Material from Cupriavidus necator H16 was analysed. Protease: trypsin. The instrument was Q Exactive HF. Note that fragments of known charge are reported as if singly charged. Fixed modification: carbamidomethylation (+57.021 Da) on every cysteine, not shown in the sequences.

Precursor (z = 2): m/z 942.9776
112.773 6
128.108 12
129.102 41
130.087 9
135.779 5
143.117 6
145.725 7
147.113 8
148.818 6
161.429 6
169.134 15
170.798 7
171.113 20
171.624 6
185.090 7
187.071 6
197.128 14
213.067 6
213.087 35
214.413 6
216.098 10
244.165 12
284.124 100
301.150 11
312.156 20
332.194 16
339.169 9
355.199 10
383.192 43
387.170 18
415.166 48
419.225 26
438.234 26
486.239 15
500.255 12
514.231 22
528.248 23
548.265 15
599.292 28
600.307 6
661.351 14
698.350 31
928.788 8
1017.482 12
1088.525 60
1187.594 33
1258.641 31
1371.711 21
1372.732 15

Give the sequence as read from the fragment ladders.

The 2+ precursor ion, m/z 942.9776, has neutral mass 1883.941 Da.

y ions, from the C-terminus, starting at water plus a proton (19.018):
y1 147.113: +128.095 = K
y3 332.194: +185.081 = possibly A + N, or G + Q
y4 419.225: +87.031 = S
y5 548.265: +129.040 = E
y6 661.351: +113.086 = L/I
y? 1017.482: +356.131 = a gap (residues unknown)
y? 1088.525: +71.043 = A
y? 1187.594: +99.069 = V
y? 1258.641: +71.047 = A
y? 1371.711: +113.070 = L/I
Going from the last y ion to the whole peptide (MH+): 513.24 = a gap (residues unknown)

b ladder from the N-terminus, baseline proton = 1.007:
b2 197.128: +196.121 = possibly P + V
b3 312.156: +115.028 = D
b4 383.192: +71.036 = A
b5 514.231: +131.039 = M
b7 698.350: +184.119 = possibly A + L/I

These singly charged ions give only part of the sequence: [196.121]DAMLAVA[356.131]LES[185.081]K. L = Leu or Ile.

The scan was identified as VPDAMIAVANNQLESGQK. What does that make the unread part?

196.121 = VP (calculated 196.121)
356.131 = NNQ (calculated 356.144)
185.081 = GQ (calculated 185.080)
Its calculated mass is 1883.941 Da, and the precursor gives 1883.941.

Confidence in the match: very strong, 99%
Matched peaks:
- 129.10: y1-H2O
- 130.09: y1-NH3
- 143.12: internal AV-CO
- 147.11: y1
- 169.13: a2
- 171.11: internal AV
- 185.09: internal PD-CO
- 187.07: internal DA
- 197.13: b2
- 213.09: internal PD
- 284.12: internal PDA
- 312.16: b3
- 332.19: y3
- 355.20: a4
- 383.19: b4
- 415.17: internal PDAM
- 419.23: y4
- 486.24: a5
- 500.26: y9-H2O^2
- 514.23: b5
- 528.25: internal PDAMI
- 548.27: y5
- 661.35: y6
- 698.35: b7
- 1017.48: y9
- 1088.53: y10
- 1187.59: y11
- 1258.64: y12
- 1371.71: y13